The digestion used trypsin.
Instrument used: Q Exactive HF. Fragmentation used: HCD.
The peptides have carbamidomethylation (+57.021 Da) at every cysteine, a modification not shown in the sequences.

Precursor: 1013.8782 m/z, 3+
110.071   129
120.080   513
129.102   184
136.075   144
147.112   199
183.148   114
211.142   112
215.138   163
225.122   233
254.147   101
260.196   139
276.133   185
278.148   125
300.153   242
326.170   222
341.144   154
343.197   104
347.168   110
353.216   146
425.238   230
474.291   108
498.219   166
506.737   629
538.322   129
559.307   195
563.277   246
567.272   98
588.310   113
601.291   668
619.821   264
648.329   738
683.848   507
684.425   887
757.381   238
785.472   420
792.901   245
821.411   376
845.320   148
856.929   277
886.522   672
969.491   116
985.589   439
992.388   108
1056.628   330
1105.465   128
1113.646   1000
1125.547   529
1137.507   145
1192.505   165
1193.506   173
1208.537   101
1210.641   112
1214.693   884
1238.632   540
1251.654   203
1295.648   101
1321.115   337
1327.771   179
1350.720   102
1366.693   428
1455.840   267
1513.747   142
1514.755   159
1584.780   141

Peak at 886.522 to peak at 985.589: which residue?
The observed gap, 99.067, agrees with the residue mass of valine (V), 99.068.

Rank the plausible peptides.
1) RELSDPENALIGAFAGALTGAVTTPLDVIK	90%

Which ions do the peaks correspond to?
147.112 y1+ +K
260.196 y2+ +I
474.291 y4+ +DV
684.425 y6+ +PL
785.472 y7+ +T
886.522 y8+ +T
985.589 y9+ +V
1056.628 y10+ +A
1113.646 y11+ +G
1214.693 y12+ +T
1327.771 y13+ +L
1455.840 y15+ +GA
601.291 b5+
506.737 b9++
1125.547 b10+ +L
563.277 b10++
1238.632 b11+ +I
619.821 b11++
1295.648 b12+ +G
648.329 b12++
1366.693 b13+ +A
683.848 b13++
1513.747 b14+ +F
757.381 b14++
1584.780 b15+ +A
792.901 b15++
821.411 b16++ +G
856.929 b17++ +A
129.102 y1-H2O+
498.219 b9-NH3++
1210.641 a11+
183.148 int PL-CO
211.142 int PL
215.138 int LT
276.133 int GAF
300.153 int TTP
326.170 int PLD
341.144 int PEN
343.197 int GALT
347.168 int GAFA
425.238 int PLDV
538.322 int PLDVI
120.080 immonium F
1514.755 b14+ isotope